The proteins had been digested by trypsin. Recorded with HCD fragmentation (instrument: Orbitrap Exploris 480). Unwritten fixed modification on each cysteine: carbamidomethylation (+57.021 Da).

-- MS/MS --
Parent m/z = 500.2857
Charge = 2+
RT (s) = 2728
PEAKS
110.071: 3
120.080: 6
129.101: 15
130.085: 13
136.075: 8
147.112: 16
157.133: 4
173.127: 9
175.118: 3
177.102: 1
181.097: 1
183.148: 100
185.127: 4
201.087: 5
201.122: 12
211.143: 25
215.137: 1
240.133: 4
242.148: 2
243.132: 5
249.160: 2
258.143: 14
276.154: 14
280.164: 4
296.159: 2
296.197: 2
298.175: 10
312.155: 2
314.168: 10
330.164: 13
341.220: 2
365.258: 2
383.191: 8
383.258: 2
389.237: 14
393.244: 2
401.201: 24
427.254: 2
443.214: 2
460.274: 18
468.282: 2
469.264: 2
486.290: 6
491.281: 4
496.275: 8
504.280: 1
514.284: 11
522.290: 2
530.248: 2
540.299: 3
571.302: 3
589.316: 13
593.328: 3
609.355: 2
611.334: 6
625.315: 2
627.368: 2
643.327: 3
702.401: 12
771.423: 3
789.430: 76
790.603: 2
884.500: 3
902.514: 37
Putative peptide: PLSLEALEK (secure)
Modified residues: none | Mass error: -8.0 ppm | Matched intensity: 85% | Backbone bonds with an ion: 8 of 8 | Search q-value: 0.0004 | Observed mass: 998.557 Da | Termini: one end was not made by the enzyme
Peak labels: 147.112 = y_1; 276.154 = y_2; 389.237 = y_3; 460.274 = y_4; 589.316 = y_5; 702.401 = y_6; 789.430 = y_7; 902.514 = y_8; 211.143 = b_2; 298.175 = b_3; 540.299 = b_5; 611.334 = b_6; 129.101 = y_1-H2O; 130.085 = y_1-NH3; 258.143 = y_2-H2O; 571.302 = y_5-H2O; 771.423 = y_7-H2O; 884.500 = y_8-H2O; 280.164 = b_3-H2O; 393.244 = b_4-H2O; 522.290 = b_5-H2O; 593.328 = b_6-H2O; 183.148 = a_2; 491.281 = prec-H2O²⁺; 157.133 = int. AL-CO; 173.127 = int. LS-CO; 185.127 = int. AL; 201.087 = int. EA; 201.122 = int. LS; 215.137 = int. LE-CO; 243.132 = int. LE; 296.159 = int. LEA-H2O; 312.155 = int. SLE-H2O; 314.168 = int. LEA; 330.164 = int. SLE; 401.201 = int. SLEA; 427.254 = int. LEAL; 443.214 = int. EALE